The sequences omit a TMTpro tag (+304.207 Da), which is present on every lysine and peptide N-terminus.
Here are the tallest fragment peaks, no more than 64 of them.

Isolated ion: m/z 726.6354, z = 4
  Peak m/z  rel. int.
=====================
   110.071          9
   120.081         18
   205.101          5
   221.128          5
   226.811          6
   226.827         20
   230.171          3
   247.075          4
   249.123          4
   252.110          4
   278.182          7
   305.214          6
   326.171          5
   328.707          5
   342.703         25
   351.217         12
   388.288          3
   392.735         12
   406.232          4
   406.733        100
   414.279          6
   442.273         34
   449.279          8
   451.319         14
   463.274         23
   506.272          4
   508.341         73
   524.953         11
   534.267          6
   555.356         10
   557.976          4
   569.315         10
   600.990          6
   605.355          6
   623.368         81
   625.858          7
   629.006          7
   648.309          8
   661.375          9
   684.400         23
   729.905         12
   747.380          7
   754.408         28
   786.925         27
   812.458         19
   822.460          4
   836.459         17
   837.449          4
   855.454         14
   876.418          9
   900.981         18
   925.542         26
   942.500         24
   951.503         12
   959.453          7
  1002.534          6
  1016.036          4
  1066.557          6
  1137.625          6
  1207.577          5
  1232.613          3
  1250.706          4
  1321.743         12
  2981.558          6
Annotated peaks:
110.071: imm H
120.081: imm F
221.128: int(TF-CO)
247.075: int(MD)
249.123: int(TF)
252.110: int(HN)
278.182: b2++
305.214: intact tag
326.171: int(LPD)
342.703: b3++
406.733: b4++
414.279: a1
442.273: b1
451.319: y1
463.274: b5++
508.341: y2
524.953: b11+++
534.267: int(PDLAH)
555.356: b2
557.976: b12+++
569.315: b7++
600.990: b13+++
605.355: y3-H2O
623.368: y3
625.858: b8++
648.309: int(PDLAHN)
661.375: b9++
684.400: b3
729.905: b10++
754.408: y4
786.925: b11++
812.458: b4
836.459: b12++
837.449: y5-H2O
855.454: y5
900.981: b13++
925.542: b5
942.500: b14-H2O++
951.503: b14++
1016.036: b15-H2O++
1066.557: b16-H2O++
1137.625: b7
1232.613: y8
1250.706: b8
1321.743: b9
Ranked matches:
* HLEQLPDLAHNVETFTMDGK (0.99)
Modifications: only the fixed ones
Chemical formula: C116[13C]14H205N29[15N]4O39S
Precursor mass error: -0.7 ppm
Intensity explained: 85%
Cleavages seen: 18 of 19
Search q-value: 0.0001
From protein: Uncharacterized protein (Bd1072, Q6MP00)
Residues the ladder does not order: P6-D7

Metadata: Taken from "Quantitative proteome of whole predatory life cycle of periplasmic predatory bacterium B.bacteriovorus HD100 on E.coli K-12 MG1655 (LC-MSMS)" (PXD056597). The sample comes from Bdellovibrio bacteriovorus HD100. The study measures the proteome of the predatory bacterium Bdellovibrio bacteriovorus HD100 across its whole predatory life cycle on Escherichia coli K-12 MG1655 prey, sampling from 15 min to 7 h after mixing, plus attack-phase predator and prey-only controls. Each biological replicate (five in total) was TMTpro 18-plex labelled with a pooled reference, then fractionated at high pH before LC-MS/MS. Sample details: strain: HD100 and K-12 MG1655; material: cell pellet; genotype: wild type; medium: Ca/HEPES buffer. The proteins underwent trypsin digestion. Spectra from Orbitrap Fusion Lumos.